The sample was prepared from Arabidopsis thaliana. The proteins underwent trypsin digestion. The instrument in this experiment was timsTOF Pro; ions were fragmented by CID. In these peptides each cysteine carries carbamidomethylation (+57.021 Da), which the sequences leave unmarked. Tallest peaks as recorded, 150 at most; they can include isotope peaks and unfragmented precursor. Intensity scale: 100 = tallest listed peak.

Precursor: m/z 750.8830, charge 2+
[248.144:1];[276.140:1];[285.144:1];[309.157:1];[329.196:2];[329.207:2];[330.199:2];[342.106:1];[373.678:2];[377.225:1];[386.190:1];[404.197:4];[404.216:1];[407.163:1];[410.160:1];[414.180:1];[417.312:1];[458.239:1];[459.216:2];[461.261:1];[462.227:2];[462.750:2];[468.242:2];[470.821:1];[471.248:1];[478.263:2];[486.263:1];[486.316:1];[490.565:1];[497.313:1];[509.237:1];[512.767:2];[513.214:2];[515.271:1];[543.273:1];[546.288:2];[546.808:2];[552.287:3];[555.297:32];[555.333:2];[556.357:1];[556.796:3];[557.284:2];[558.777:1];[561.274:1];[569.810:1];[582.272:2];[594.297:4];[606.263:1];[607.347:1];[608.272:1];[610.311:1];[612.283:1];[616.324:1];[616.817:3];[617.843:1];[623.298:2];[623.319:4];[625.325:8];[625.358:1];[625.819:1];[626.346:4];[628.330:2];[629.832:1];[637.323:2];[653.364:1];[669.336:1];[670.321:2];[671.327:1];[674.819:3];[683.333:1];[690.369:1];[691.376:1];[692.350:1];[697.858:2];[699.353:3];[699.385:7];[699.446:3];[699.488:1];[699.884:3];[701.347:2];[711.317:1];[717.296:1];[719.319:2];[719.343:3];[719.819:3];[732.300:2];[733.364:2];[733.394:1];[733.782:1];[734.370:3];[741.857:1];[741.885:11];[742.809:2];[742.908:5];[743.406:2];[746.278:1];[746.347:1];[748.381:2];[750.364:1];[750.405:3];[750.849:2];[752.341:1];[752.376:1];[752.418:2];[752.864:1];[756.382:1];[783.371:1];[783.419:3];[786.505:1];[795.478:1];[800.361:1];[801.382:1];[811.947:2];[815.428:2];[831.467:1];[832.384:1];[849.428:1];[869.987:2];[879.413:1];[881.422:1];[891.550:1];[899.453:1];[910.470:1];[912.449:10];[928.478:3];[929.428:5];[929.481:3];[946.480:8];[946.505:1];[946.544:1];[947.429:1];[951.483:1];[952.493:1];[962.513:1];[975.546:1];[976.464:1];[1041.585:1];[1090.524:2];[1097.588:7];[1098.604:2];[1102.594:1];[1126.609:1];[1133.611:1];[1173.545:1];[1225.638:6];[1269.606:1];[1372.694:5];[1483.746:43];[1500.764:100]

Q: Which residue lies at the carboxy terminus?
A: It is arginine (R).

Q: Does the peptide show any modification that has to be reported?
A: None.

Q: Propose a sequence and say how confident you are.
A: QFQGKELDPEPGR
Est. probability: 90%

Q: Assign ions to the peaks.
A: 1500.76 = precursor; 555.30 = y5; 912.45 = y8; 946.48 = b8; 1225.64 = y11; 1372.69 = y12; 404.20 = b3; 329.20 = y3; 670.32 = y6; 671.33 = y6 isotope; 458.24 = y4; 248.14 = a2; 386.19 = b3-H2O; 276.14 = b2

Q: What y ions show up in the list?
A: y3, y4, y5, y6, y8, y11 and y12.

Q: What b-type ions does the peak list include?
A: b2, b3 and b8.

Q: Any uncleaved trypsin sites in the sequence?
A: The enzyme failed to cut after K5, giving a count of 1.